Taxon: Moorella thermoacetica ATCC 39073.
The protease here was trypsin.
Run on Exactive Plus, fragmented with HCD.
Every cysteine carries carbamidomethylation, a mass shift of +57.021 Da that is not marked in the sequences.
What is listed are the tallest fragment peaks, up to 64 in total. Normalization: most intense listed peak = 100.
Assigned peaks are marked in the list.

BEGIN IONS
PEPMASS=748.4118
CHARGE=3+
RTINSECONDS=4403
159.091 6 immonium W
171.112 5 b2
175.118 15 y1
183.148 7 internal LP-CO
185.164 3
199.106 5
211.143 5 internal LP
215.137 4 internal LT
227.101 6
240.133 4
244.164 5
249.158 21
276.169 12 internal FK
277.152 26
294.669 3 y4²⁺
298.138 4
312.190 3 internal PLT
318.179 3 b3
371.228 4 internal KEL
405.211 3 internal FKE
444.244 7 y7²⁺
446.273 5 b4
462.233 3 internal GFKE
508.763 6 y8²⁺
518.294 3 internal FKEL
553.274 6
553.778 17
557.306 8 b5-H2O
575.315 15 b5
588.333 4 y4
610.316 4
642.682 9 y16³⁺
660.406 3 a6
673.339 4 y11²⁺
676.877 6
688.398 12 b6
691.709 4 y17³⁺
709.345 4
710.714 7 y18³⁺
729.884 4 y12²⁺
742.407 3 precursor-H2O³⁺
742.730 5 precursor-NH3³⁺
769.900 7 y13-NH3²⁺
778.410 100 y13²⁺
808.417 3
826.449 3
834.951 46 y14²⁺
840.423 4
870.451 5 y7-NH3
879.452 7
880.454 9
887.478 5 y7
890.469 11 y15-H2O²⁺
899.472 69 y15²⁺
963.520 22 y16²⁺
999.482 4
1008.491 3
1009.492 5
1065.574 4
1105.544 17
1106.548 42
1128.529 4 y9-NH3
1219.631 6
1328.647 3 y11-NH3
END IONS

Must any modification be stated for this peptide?
Nope.

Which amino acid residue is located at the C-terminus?
R = arginine.

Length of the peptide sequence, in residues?
Residue count: 19.

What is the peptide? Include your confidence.
1. LGFKELPLTVEEGLEAWRR (99%)